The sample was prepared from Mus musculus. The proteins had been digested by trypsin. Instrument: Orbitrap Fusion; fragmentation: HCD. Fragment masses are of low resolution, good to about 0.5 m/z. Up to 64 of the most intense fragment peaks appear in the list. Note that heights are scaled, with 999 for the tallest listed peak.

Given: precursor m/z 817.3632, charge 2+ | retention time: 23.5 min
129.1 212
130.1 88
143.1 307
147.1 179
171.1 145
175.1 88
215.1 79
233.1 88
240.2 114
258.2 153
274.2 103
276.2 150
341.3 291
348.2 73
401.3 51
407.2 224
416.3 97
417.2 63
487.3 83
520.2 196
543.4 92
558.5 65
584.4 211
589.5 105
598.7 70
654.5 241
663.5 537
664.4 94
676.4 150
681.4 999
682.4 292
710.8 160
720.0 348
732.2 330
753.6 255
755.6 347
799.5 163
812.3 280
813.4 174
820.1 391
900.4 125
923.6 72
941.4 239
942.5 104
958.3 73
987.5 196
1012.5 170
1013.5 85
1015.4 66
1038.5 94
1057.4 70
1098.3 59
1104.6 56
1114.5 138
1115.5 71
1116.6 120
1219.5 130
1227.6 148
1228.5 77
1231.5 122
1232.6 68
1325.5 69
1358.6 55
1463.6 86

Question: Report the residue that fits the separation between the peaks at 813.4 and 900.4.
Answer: With a residue mass of 87.0, serine (S) matches the gap of 87.0.

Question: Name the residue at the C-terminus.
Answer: Lysine, K.

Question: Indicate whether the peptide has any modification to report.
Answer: No.

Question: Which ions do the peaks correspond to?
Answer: 147.1 [y(1)], 276.2 [y(2)], 407.2 [y(3)], 520.2 [y(4)], 676.4 [y(6)], 813.4 [y(7)], 900.4 [y(8)], 987.5 [y(9)], 1116.6 [y(10)], 1231.5 [y(11)], 1463.6 [y(13)], 732.2 [y(13) 2+], 171.1 [b(2)], 274.2 [b(3)], 958.3 [b(9)], 1015.4 [b(10)], 1114.5 [b(11)], 1227.6 [b(12)], 1358.6 [b(13)], 129.1 [y(1)-H2O], 258.2 [y(2)-H2O], 143.1 [a(2)], 1115.5 [b(11) M+1], 1228.5 [b(12) M+1], 1232.6 [y(11) M+1]

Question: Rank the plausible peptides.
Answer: GICEDESSHGVIMEK, near certain

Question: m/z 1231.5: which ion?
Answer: The peak at m/z 1231.5 belongs to y(11), i.e. the last 11 residues (DESSHGVIMEK), charge 1+.

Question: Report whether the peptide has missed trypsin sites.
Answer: There are none.